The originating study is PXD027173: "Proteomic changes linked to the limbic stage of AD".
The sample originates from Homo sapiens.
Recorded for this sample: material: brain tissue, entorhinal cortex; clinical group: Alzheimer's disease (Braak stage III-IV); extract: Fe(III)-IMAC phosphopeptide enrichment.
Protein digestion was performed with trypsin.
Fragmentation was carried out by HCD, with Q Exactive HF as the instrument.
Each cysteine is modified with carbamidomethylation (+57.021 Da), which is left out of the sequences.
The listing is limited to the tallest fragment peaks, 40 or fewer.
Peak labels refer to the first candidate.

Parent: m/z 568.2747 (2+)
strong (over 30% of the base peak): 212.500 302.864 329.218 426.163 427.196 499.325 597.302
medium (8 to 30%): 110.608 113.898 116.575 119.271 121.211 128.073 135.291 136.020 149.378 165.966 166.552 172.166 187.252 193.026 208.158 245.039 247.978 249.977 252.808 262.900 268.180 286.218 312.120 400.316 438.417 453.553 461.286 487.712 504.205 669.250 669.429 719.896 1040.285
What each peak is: 427.196 [y3 +S[+79.9663]IK]; 597.302 [y5 +GI]; 312.120 [b3 +[-17.0265]-QEA]; 426.163 [b5 +GG]; 329.218 [y3-98]; 499.325 [y5-98]; 669.429 [y7-98]
Assignment: [-17.0265]-QEAGGLGIS[+79.9663]IK (0.99)
Molecular formula: C46H79N12O19P; Precursor mass error: +2.3 ppm; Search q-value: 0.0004; Taxon: Homo sapiens; Neutral mass: 1134.535 Da; Residues whose order the peaks leave open: Q1-A3, G7-I8, S9-K11